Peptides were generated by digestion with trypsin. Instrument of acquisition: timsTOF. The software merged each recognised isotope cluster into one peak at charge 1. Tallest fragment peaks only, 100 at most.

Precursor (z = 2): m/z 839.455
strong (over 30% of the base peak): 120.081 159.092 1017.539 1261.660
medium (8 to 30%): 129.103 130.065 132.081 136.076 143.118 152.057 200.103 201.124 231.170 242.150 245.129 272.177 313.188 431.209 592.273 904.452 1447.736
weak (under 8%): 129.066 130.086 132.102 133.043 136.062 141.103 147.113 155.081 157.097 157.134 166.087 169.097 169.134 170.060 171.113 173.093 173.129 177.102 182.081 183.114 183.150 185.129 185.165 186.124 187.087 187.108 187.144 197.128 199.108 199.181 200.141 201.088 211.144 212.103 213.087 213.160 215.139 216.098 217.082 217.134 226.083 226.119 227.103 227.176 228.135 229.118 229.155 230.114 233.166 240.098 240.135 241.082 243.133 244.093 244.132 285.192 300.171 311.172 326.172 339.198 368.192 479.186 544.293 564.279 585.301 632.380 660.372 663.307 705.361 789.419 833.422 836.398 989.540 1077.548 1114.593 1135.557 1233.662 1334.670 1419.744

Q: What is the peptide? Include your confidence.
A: LAGALPHEDLPFWLV, probability 99%

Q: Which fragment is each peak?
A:
m/z 120.081: F immonium
m/z 129.066: int. AG
m/z 157.134: a2
m/z 159.092: W immonium
m/z 183.150: int. LP-CO
m/z 185.129: b2
m/z 200.103: int. AGA
m/z 201.124: int. DL-CO
m/z 211.144: int. LP
m/z 213.160: y2-H2O
m/z 217.134: int. PF-CO
m/z 229.118: int. DL
m/z 231.170: y2
m/z 242.150: b3
m/z 245.129: int. PF
m/z 272.177: int. WL-CO
m/z 285.192: a4
m/z 300.171: int. WL
m/z 313.188: b4
m/z 326.172: int. DLP
m/z 431.209: int. PFW
m/z 479.186: int. PHED
m/z 544.293: int. LPFW
m/z 592.273: int. PHEDL
m/z 789.419: b8
m/z 904.452: b9
m/z 989.540: a10
m/z 1017.539: b10
m/z 1114.593: b11
m/z 1233.662: a12
m/z 1261.660: b12
m/z 1419.744: a13
m/z 1447.736: b13